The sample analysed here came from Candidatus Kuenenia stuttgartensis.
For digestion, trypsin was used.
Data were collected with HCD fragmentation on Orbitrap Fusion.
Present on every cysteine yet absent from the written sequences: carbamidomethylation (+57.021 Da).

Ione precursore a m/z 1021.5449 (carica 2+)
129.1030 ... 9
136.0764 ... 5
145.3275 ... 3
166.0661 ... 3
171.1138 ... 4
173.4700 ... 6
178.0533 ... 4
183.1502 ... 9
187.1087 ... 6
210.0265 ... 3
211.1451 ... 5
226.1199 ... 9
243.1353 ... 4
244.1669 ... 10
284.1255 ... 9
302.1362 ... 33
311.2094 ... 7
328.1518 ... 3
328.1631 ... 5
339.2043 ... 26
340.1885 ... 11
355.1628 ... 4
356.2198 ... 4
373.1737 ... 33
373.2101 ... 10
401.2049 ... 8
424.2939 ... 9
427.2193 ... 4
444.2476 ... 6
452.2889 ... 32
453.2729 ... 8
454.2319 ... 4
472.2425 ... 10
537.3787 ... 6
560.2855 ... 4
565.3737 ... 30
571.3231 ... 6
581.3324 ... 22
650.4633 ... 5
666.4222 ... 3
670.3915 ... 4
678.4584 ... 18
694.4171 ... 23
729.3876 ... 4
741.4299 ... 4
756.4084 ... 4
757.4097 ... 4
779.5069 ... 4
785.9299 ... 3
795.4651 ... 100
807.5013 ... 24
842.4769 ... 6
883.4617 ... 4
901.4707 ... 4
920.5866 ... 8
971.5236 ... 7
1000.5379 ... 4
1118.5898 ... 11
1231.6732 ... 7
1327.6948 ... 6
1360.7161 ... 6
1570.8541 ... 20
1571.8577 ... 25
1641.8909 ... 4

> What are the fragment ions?
b2 = 187.11; y2 = 244.17; b3-H2O = 284.13; b3 = 302.14; int VNN = 328.16; int PIE = 340.19; int IEL = 356.22; int SDVA = 373.17; a4 = 373.21; b4 = 401.20; a5 = 444.25; int PIEL = 453.27; b5-H2O = 454.23; b5 = 472.24; y5 = 571.32; y6 = 670.39; int PIELFE = 729.39; y7 = 741.43; y14^2+ = 785.93; y8 = 842.48; y9 = 971.52; y10 = 1118.59; y11 = 1231.67; y12 = 1360.72; y14 = 1570.85; y14 isotope = 1571.86; y15 = 1641.89

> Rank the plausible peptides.
VSDVAPIELFETAVNNVKP 0.99